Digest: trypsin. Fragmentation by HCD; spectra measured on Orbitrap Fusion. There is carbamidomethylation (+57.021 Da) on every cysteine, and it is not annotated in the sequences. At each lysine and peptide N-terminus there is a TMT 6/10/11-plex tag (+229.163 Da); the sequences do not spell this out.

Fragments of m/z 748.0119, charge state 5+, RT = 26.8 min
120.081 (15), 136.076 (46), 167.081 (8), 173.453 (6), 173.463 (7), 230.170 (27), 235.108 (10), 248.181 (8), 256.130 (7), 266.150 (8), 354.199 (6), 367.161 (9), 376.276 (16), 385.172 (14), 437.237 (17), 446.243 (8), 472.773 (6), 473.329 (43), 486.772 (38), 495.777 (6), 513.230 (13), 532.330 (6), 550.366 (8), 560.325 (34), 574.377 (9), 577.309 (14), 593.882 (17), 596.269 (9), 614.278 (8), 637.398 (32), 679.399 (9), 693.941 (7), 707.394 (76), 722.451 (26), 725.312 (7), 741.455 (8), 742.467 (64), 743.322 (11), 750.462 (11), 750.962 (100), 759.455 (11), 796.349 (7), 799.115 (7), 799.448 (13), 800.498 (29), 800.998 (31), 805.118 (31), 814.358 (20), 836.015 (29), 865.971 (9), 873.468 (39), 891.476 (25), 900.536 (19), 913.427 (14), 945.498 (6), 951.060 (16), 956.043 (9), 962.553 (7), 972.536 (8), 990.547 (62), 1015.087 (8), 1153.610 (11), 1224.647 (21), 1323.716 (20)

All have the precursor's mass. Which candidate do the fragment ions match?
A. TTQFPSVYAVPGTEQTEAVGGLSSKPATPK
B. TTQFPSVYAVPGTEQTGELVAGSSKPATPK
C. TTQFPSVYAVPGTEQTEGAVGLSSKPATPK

Answer: A (TTQFPSVYAVPGTEQTEAVGGLSSKPATPK). The number of matched b and y ions is 23 for A, 19 for B and 21 for C.

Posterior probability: 99%
Matched peaks: 750.962 y11(2+) | 707.394 b4 | 742.467 y5 | 990.547 b7 | 136.076 immonium Y | 473.329 y2 | 873.468 b6-H2O | 560.325 b3 | 637.398 y8(2+) | 800.998 y12(2+)+i | 805.118 y20(3+) | 836.015 y13(2+) | 800.498 y12(2+) | 230.170 intact tag | 722.451 y10(2+) | 891.476 b6 | 1224.647 b9 | 1323.716 b10 | 900.536 y14(2+) | 593.882 y7(2+) | 951.060 y15(2+) | 376.276 y1 | 120.081 immonium F | 385.172 PGTE internal | 513.230 PGTEQ internal | 1153.610 b8 | 235.108 YA internal | 679.399 a4 | 574.377 y3 | 550.366 y6(2+) | 1015.087 y16(2+) | 972.536 b7-H2O | 614.278 PGTEQT internal | 693.941 y9(2+) | 256.130 PGT internal | 962.553 a7 | 532.330 a3